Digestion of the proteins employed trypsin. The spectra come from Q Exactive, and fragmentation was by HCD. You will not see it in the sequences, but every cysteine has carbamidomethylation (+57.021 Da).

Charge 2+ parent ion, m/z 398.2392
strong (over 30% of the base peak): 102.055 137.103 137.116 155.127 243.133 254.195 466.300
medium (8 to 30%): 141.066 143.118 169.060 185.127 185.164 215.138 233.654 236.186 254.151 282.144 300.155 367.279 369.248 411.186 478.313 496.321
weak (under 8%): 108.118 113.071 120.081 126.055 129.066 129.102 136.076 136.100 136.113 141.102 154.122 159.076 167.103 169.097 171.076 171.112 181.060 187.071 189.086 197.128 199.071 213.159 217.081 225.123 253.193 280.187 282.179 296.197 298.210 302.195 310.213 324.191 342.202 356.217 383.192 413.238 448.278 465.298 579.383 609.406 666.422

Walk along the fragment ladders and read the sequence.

With m/z 398.2392 and charge 2+, the precursor has a neutral mass of 794.464 Da.

Starting from water plus a proton (19.018), the y series reads from the C-terminus:
y1 155.127: +136.109 = K(+8.01)
y2 254.195: +99.068 = V
y3 367.279: +113.084 = L/I
y4 496.321: +129.042 = E
y5 609.406: +113.085 = L/I
y6 666.422: +57.016 = G
How far from the last y ion to MH+? 129.05 = E

Beginning at a proton (1.007), read the b ions from the N-terminus:
b ion 187.071: +186.064 = a gap that could be W, or A + D, or E + G
b ion 300.155: +113.084 = L/I

Spectrum assigned to EGLEIVK(+8) (calc. 794.463 Da). The ladders do not distinguish L from I.

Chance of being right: 99%
Fragment assignments:
m/z 155.127: y(1)
m/z 254.195: y(2)
m/z 102.055: a(1)
m/z 243.133: internal LE
m/z 137.116: y(1)-H2O
m/z 496.321: y(4)
m/z 478.313: y(4)-H2O
m/z 367.279: y(3)
m/z 143.118: internal GL-CO
m/z 215.138: internal LE-CO
m/z 282.144: b(3)-H2O
m/z 169.060: b(2)-H2O
m/z 185.164: internal IV-CO
m/z 411.186: b(4)-H2O
m/z 300.155: b(3)
m/z 236.186: y(2)-H2O
m/z 171.112: internal GL
m/z 213.159: internal IV
m/z 609.406: y(5)
m/z 666.422: y(6)
m/z 356.217: internal LEI
m/z 187.071: b(2)
m/z 225.123: internal LE-H2O
m/z 296.197: y(5)-H2O++
m/z 413.238: internal GLEI
m/z 342.202: internal EIV
m/z 159.076: a(2)
m/z 324.191: internal EIV-H2O